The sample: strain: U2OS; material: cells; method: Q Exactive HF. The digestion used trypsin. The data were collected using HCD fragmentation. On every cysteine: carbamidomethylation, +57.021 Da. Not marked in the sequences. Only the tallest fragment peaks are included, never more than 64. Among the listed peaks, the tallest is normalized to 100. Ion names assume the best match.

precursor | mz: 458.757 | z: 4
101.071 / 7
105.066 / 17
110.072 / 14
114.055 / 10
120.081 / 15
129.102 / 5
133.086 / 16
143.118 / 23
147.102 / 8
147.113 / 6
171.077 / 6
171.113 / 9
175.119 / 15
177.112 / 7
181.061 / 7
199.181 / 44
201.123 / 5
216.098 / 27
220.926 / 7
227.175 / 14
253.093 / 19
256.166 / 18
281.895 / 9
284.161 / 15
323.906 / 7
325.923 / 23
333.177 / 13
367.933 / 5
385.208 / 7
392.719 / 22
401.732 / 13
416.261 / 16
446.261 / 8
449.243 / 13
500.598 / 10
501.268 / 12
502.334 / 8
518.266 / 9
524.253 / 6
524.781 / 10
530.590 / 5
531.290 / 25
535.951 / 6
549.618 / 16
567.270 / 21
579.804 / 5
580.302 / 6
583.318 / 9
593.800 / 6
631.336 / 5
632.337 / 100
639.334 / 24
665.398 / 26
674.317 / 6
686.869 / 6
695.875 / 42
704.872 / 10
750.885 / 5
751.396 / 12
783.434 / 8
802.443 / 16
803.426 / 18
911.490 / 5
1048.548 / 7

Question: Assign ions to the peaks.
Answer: 101.071 [imm Q], 110.072 [imm H], 129.102 [y(1)-H2O+], 147.113 [y(1)+], 199.181 [a(2)+], 227.175 [b(2)+], 333.177 [y(3)+], 446.261 [y(4)+], 524.781 [y(9)++], 535.951 [y(14)+++], 579.804 [y(10)-H2O++], 580.302 [y(10)-NH3++], 583.318 [y(5)+], 639.334 [y(11)++], 686.869 [y(12)-H2O++], 695.875 [y(12)++], 751.396 [y(13)-NH3++], 783.434 [y(7)+], 803.426 [y(14)++], 911.490 [y(8)+], 1048.548 [y(9)+]

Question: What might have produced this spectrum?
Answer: LLSQLTQHQSIHIGEK
Reliability: 99%

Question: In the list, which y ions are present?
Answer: y1, y3, y4, y5, y7, y8, y9, y11, y12 and y14.

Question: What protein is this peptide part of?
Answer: Zinc finger protein 82 homolog (ZFP82, Q8N141), residues 433 to 448.

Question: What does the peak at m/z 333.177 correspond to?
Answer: m/z 333.177, ion y(3)+, the last 3 residues (GEK), charge 1+.